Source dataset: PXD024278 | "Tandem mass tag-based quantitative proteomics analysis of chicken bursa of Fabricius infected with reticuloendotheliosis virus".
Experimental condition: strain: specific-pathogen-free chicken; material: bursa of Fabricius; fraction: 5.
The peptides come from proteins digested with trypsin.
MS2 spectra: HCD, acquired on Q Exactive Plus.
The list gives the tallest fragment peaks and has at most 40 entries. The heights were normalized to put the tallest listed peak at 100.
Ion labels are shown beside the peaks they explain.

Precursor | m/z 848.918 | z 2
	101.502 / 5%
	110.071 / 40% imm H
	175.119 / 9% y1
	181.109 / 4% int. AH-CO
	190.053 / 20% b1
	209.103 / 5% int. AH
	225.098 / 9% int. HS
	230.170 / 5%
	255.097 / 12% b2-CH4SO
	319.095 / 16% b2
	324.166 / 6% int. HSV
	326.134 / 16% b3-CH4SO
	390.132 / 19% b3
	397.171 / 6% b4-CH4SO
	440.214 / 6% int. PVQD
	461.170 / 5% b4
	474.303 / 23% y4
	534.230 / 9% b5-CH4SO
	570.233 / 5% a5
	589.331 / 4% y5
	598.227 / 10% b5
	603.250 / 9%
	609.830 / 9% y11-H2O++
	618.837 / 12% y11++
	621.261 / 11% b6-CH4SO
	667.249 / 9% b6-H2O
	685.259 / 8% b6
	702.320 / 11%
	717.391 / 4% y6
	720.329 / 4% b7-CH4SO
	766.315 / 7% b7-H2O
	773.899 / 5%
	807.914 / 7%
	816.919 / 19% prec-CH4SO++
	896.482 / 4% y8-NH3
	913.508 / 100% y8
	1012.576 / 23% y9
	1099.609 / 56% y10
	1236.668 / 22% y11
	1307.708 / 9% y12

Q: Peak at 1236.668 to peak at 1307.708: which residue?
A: Between the peaks lies a gap of 71.040, matching alanine (A), for which the residue mass is 71.037.

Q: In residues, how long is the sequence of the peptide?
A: A total of 15 residues.

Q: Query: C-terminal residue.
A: Arginine, i.e. R.

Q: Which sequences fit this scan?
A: (+42.01)-M(+15.99)EAAHSVPVQDVLSR
Conf.: high, 99%
Other candidates: none in contention

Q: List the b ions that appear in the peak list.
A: b1, b2, b3, b4, b5 and b6.

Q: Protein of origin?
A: Sarcoplasmic/endoplasmic reticulum calcium ATPase 3 (ATP2A3, Q9YGL9), residues 1 to 15.

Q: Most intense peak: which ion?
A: m/z 913.508 is labelled y8, which refers to the last 8 residues (PVQDVLSR), charge 1+.

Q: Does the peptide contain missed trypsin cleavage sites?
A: No missed cleavages.